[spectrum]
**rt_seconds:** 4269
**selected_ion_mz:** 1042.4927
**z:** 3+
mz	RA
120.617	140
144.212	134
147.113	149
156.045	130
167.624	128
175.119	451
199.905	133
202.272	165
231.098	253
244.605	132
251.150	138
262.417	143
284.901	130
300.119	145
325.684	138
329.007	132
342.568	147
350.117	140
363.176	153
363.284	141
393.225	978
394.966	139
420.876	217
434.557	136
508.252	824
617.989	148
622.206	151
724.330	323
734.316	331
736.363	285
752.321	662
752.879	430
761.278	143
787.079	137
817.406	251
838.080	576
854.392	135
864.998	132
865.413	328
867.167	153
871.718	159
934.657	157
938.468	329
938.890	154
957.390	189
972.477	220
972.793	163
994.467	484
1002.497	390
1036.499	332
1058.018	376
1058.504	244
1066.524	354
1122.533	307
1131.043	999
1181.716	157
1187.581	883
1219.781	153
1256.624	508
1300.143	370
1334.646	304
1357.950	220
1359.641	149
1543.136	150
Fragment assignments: 175.12 y1 +R; 393.23 y3 +AF; 508.25 y4 +D; 736.36 y6 +LD; 752.88 y13(2+); 817.41 y14(2+) +E; 938.47 y16(2+) +LE; 1002.50 y17(2+) +Q; 1066.52 y18(2+) +Q; 1187.58 y20(2+) +LE; 752.32 b7; 865.41 b8 +L; 1131.04 b20(2+); 1334.65 y23-17(2+); 734.32 b7-18; 1058.02 b19-18(2+); 1058.50 b19-17(2+); 1122.53 b20-17(2+); 724.33 a7; 1036.50 parent-18(3+); 231.10 internal TE; 251.15 internal HL
Best match: [Gln->pyro-Glu]-QVTESSHLEQQLEEANAVRQELDDAFR, probability 0.90
Mods: cyclisation to pyroglutamate on the N-terminus
Elemental formula: C131H205N39O50
Theoretical neutral mass: 3124.4697 Da
Matched intensity: 56%
Backbone bonds with an ion: 12 of 26
From protein: Serine/threonine-protein kinase MRCK alpha (CDC42BPA, Q5VT25)
Location: 502-528
Protein's organism: Homo sapiens
Measured neutral mass: 3124.456 Da

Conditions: Organism of origin: Homo sapiens. Sample details: clinical group: histologically normal; time: fetal; material: ovary; extract: basic reversed-phase peptide fractionation; method: basic reversed-phase fractionation, LTQ Orbitrap Elite; fraction: 07. The peptides result from digestion with trypsin. Fragmented using HCD.